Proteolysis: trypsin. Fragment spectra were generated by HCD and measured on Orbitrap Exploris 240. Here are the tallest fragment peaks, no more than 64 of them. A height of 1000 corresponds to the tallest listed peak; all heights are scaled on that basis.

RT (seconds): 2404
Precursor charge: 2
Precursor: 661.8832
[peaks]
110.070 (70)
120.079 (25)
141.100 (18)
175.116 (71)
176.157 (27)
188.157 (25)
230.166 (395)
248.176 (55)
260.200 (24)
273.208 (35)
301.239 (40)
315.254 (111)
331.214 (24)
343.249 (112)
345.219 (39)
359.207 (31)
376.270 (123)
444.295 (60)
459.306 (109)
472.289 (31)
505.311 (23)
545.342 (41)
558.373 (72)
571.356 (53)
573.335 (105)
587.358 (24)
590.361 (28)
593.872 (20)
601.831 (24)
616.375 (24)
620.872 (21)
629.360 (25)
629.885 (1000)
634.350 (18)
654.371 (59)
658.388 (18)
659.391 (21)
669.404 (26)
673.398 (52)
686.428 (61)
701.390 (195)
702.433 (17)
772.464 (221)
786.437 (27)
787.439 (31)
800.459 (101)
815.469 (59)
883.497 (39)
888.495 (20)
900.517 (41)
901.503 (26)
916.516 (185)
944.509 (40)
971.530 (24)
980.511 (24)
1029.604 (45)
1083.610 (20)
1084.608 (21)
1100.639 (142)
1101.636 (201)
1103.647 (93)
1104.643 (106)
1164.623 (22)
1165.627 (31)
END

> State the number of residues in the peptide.
Peptide length = 7 residues.

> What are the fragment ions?
376.270 -> y_1+ +K[TMT6plex], 980.511 -> y_6+, 343.249 -> b_1+ +[TMT6plex]-I, 444.295 -> b_2+ +T, 573.335 -> b_3+ +E, 701.390 -> b_4+ +Q, 800.459 -> b_5+ +V, 459.306 -> y_2-CH4SO+, 558.373 -> y_3-CH4SO+, 686.428 -> y_4-CH4SO+, 815.469 -> y_5-CH4SO+, 916.516 -> y_6-CH4SO+, 883.497 -> b_6-CH4SO+, 315.254 -> a_1+, 545.342 -> a_3+, 673.398 -> a_4+, 772.464 -> a_5+, 629.885 -> precursor-CH4SO++, 230.166 -> whole tag

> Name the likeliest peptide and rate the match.
[TMT6plex]-ITEQVM[Oxidation]K[TMT6plex]
Probability: 99%

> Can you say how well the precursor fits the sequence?
The calculated m/z is 661.8913, so the error is -12.3 ppm.

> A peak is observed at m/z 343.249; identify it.
m/z 343.249 = b_1+; the first residue (I), charge 1+.

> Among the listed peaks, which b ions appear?
b1, b2, b3, b4 and b5.

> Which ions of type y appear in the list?
y1 and y6.